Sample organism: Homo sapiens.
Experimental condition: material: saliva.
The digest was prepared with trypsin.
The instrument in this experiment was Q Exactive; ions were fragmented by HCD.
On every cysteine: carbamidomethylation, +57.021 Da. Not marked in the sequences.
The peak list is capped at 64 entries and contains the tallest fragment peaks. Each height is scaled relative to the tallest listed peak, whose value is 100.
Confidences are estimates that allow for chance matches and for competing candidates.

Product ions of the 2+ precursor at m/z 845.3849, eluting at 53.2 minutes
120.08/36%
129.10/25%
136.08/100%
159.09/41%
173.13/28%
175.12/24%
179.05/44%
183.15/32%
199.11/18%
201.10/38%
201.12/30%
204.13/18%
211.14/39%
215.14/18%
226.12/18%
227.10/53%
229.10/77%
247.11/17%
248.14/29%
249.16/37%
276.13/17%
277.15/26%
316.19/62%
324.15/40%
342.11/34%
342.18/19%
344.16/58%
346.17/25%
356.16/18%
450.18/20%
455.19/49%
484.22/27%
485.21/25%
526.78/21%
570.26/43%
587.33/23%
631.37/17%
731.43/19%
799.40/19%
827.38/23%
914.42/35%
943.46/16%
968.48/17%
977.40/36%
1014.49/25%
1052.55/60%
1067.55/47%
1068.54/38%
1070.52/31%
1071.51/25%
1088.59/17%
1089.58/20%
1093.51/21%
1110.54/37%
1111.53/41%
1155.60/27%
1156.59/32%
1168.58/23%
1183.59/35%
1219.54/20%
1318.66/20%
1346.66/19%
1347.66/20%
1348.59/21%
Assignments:
175.12 → y(1) +R
450.18 → y(3) +CD
977.40 → y(8)
1219.54 → y(10) +EL
1348.59 → y(11) +E
229.10 → b(2) +MP
342.18 → b(3) +L
201.10 → a(2)
Proposed peptides:
1. MPLEELGQQVDCDR | likely
Precursor neutral mass: 1688.755 Da